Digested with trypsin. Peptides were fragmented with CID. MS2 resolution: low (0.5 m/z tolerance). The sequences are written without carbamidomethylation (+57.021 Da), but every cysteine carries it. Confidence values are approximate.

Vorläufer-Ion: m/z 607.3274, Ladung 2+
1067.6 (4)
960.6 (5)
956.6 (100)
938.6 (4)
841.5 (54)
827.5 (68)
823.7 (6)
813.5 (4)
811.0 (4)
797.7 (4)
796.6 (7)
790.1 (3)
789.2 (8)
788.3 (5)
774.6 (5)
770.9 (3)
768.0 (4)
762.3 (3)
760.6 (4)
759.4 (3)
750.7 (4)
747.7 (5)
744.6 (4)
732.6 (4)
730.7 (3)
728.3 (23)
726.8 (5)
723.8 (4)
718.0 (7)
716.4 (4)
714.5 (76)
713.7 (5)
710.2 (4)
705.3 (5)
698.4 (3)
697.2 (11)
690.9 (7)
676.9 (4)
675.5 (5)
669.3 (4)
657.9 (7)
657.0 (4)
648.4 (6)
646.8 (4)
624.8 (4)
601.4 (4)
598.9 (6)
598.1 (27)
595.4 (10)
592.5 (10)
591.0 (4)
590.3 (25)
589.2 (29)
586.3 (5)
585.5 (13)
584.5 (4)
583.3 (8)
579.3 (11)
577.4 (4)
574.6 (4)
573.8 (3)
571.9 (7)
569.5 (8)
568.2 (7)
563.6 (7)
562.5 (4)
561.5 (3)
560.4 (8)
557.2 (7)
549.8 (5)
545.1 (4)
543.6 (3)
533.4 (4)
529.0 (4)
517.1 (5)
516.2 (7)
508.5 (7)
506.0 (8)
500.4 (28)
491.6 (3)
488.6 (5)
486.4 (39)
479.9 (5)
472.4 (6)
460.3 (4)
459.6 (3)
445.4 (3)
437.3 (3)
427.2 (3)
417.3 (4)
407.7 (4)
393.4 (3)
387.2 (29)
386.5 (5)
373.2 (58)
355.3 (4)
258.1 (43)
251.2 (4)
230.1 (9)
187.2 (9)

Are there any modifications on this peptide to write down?
No modification to report.

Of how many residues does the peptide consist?
Residue count: 10.

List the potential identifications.
AWELLDLPEK (prob. 99%)

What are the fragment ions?
a2 at 230.1; b2 at 258.1; y3-H2O at 355.3; y3 at 373.2; b3 at 387.2; a4 at 472.4; y4 at 486.4; b4 at 500.4; a5 at 585.5; b5-H2O at 595.4; y5 at 601.4; y6 at 714.5; b6 at 728.3; y7 at 827.5; b7 at 841.5; y8 at 956.6; b9 at 1067.6

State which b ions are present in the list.
b2, b3, b4, b6, b7 and b9.

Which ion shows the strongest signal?
The peak at m/z 956.6 is the ion y8, which here means the last 8 residues (ELLDLPEK), charge 1+.